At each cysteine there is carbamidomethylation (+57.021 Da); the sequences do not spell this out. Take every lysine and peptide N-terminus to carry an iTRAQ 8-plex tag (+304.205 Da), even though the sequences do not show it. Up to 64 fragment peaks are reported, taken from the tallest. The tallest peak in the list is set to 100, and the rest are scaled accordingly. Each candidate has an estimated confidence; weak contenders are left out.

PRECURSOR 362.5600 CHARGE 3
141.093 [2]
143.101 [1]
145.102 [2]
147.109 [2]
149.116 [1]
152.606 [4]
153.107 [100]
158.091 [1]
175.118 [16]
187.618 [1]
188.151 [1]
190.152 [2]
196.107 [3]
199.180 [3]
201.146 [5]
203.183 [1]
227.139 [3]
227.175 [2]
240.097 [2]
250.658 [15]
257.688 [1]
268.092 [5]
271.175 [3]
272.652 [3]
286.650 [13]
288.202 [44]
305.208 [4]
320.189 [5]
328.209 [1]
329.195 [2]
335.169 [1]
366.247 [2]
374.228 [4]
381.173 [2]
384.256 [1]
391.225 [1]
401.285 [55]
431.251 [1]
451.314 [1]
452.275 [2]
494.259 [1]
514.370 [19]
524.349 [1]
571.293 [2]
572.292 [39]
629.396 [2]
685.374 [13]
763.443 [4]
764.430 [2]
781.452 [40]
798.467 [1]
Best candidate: PP[Oxidation]AVP[Oxidation]IR - less likely; P[Oxidation]PAVP[Oxidation]IR - less likely; P[Oxidation]P[Oxidation]AVPIR - less likely
Neutral mass: 1084.658 Da
Fragment matches, taking the likeliest candidate: y_1 +R (175.118); y_2 +I (288.202); y_4^2 +VP[Oxidation] (250.658); b_5 (798.467); y_1-NH3 (158.091); y_2-NH3 (271.175); whole tag (305.208)

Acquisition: The origin of the sample is Phaeodactylum tricornutum. The sample: material: cells; fraction: fraction 2. Spectra from LTQ Orbitrap Velos.